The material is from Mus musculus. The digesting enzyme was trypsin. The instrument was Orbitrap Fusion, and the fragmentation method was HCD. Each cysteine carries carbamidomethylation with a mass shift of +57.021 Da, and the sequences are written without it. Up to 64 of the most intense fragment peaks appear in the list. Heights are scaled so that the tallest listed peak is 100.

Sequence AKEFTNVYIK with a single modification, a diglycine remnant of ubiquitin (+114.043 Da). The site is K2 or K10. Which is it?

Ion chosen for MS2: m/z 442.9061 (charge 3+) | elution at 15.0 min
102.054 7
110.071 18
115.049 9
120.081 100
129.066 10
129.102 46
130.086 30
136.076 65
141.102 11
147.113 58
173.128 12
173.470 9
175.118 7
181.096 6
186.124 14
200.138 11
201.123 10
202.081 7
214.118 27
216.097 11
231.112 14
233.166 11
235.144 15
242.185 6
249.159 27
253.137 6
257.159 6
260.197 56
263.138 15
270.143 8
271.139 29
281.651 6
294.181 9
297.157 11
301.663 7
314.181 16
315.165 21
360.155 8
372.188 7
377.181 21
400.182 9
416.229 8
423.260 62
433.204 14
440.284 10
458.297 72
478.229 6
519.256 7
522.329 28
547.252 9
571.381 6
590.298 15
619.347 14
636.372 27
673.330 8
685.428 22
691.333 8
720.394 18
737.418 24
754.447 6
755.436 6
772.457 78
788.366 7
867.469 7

K2 fits y1 at 147.113, y2 at 260.197 and y3 at 423.260; the alternative, K10, fails to. It is on K2, making the peptide AK(gg)EFTNVYIK.

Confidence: near certain, 99%
Fragment annotation:
- imm(F), 120.081
- imm(Y), 136.076
- y3, 423.260
- y1, 147.113
- y2, 260.197
- y1-H2O, 129.102
- y1-NH3, 130.086
- y4, 522.329
- y5, 636.372
- internal NV, 214.118
- y6, 737.418
- internal NVY, 377.181
- internal TNV, 315.165
- y6-NH3, 720.394
- b2, 314.181
- internal VY, 263.138
- internal VY-CO, 235.144
- b4, 590.298
- internal NV-CO, 186.124
- y5-NH3, 619.347
- internal TN, 216.097
- b2-NH3, 297.157
- b5-H2O, 673.330
- imm(E), 102.054
- internal K(gg)E, 372.188
- internal K(gg)EF, 519.256
- internal TNVY, 478.229
- y2-H2O, 242.185